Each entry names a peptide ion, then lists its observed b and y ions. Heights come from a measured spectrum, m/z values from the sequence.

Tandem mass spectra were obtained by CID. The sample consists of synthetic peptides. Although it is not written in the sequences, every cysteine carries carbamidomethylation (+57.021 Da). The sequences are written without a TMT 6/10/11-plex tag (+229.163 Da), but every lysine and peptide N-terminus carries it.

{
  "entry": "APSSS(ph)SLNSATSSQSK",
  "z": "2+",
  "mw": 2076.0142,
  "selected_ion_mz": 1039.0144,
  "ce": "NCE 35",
  "mz_array": [937.515,1338.706,840.388,376.276,866.478,765.430,1024.547,1776.821,1138.590,678.398,888.914,939.439,463.308,572.324,1679.769,1251.674,1053.482,591.366,739.323,301.207,512.777,796.872,1505.705,753.356,398.260,826.355,1486.662,1701.753,626.341,485.292,1211.551,569.799,669.857,1140.514,1312.598,1614.721,1592.737],
  "intensity_array": [100,97,96,69,69,54,54,46,43,39,39,37,32,31,29,26,25,19,19,18,16,15,15,14,12,12,12,12,11,10,8,5,4,4,4,4,3],
  "ann": ["y7","y11","y14++","y1","y6","y5","y8","y15","y9","y4","y15++","b7","y2","b4","y14","y10","b8","y3","b5","b1","y8++","y13++","y12","y12++","b2","b6","b13","b15","y10++","b3","b10","y9++","y11++","b9","b11","b14","y13"]
}

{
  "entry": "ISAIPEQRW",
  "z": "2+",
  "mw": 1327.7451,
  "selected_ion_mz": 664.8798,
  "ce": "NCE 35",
  "mz_array": [489.257,614.407,840.503,986.505,562.835,715.352,501.323,343.254,430.286,828.436,899.473,968.561,493.756,361.198,618.299,711.460],
  "intensity_array": [100,100,89,56,42,40,36,18,12,10,10,8,7,2,2,1],
  "ann": ["y3","b4","b6","y8","b8++","y5","b3","b1","b2","y6","y7","b7","y8++","y2","y4","b5"]
}

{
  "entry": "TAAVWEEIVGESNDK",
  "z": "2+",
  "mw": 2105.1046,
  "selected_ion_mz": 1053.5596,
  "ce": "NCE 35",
  "mz_array": [878.442,1016.525,1228.677,977.510,1129.609,1534.759,572.361,473.292,376.276,692.378,887.482,1090.594,1219.637,1348.679,1730.844,758.440,402.255,1414.742,1633.827,821.420,888.454,331.218,1285.699,605.346,1704.864,491.303,1775.901,1501.774,1615.817,674.843,817.417,489.259,545.801],
  "intensity_array": [100,68,66,62,62,52,51,45,39,37,37,36,32,29,26,23,18,17,13,11,11,9,9,8,8,7,6,3,3,2,2,1,1],
  "ann": ["y6","b7","b9","y7","b8","y11","b4","b3","y1","y4","b6","y8","y9","y10","b14","b5","b2","b11","y12","y5","y14++","b1","b10","y3","y13","y2","y14","b12","b13","y10++","y12++","y7++","y8++"]
}

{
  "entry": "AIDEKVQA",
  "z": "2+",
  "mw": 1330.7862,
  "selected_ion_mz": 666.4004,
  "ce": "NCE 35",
  "mz_array": [621.877,529.318,803.482,557.847,508.313,658.361,918.509,1031.593,301.207,414.291,674.440,516.300,1015.619,1114.687,402.245,459.758],
  "intensity_array": [100,84,71,63,38,22,18,17,15,13,12,4,3,3,2,1],
  "ann": ["b7++","b3","y5","b6++","b5++","b4","y6","y7","b1","b2","y4","y7++","b5","b6","y5++","y6++"]
}